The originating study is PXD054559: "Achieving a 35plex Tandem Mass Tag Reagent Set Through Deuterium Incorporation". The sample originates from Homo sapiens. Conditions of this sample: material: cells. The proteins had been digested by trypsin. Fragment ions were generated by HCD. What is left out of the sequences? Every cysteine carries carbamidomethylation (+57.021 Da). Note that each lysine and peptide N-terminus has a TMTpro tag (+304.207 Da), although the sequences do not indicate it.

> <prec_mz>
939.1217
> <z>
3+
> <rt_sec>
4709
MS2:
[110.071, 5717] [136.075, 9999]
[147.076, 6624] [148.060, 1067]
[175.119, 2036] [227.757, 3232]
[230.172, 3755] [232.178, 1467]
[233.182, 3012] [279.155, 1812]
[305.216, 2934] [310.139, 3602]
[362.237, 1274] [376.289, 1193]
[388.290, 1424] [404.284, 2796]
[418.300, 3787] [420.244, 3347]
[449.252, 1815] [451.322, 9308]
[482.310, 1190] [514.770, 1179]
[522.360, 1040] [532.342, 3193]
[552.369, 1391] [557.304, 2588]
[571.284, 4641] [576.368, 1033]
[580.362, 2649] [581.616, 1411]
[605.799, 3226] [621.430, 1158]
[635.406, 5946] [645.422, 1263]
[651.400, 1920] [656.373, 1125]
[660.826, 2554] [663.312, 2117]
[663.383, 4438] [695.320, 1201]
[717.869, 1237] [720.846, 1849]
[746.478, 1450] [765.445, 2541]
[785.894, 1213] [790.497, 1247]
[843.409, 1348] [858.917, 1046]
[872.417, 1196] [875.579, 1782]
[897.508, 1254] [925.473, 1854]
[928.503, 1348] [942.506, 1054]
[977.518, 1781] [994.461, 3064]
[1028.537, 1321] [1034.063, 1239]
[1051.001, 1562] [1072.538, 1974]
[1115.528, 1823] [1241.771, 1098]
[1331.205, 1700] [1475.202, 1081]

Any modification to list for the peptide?
No reportable modification.

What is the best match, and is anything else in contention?
DHVSLGDYEIHDGMNLELYYQ
Confidence in the match: 0.90
Close rivals: none in contention

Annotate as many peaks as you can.
H immonium: 110.071
Y immonium: 136.075
y(1): 147.076
b(2)++: 279.155
cleaved tag: 305.216
y(2): 310.139
b(1): 420.244
b(7)++: 514.770
b(2): 557.304
b(3): 656.373
b(9)++: 660.826
b(11)++: 785.894
b(12)++: 843.409
b(15)++: 994.461
b(7): 1028.537
b(16)++: 1051.001
b(17)++: 1115.528

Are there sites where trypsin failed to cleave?
No missed sites.